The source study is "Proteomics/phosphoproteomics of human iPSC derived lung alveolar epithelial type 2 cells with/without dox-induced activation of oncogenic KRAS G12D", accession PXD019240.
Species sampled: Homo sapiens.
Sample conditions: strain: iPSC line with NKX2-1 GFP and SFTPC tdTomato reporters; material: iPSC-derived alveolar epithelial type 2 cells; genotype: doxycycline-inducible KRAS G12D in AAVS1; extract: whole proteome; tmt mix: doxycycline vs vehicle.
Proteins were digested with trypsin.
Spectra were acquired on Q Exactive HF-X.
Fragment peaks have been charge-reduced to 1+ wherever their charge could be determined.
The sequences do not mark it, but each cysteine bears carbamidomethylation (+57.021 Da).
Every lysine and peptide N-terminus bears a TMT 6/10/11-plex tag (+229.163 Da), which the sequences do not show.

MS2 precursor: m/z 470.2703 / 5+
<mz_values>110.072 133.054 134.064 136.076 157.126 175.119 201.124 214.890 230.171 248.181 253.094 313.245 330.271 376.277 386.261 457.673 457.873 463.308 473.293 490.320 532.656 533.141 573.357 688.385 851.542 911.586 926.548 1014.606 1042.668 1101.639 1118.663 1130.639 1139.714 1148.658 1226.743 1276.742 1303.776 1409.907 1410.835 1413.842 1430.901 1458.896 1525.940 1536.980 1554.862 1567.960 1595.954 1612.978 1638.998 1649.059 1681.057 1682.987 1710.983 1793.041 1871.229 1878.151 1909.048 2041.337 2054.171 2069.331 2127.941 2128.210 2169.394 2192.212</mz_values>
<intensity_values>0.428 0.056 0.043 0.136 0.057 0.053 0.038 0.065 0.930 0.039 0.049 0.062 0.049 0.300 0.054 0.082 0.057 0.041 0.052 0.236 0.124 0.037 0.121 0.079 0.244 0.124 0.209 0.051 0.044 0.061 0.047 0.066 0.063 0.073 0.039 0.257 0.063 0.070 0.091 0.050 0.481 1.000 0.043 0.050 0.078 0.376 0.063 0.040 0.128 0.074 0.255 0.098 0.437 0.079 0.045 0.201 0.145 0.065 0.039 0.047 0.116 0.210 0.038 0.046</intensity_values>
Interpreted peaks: y1 376.277, y2 490.320, b3 851.542, b4 1014.606, b5 1101.639, b6 1458.896, b7 1595.954, b7 3+ 532.656, b8 1710.983, y2-NH3 473.293, y3-CH4SO 573.357, y4-CH4SO 688.385, a6 1430.901, a7 1567.960, a8 1682.987, imm(H) 110.072, imm(Y) 136.076, tag ion 230.171
Sequence: YTKYSKHDM(ox)NK (prob. 99%)
Molecular formula: C94[13C]16H175N21[15N]4O28S
Monoisotopic mass: 2346.3177 Da
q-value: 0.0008
Source protein: Annexin A1 (ANXA1, P04083)
Position in protein: 240-250
Protein's organism: Homo sapiens
Neutral mass: 2346.315 Da
Residues the ladder does not order: Y1-K3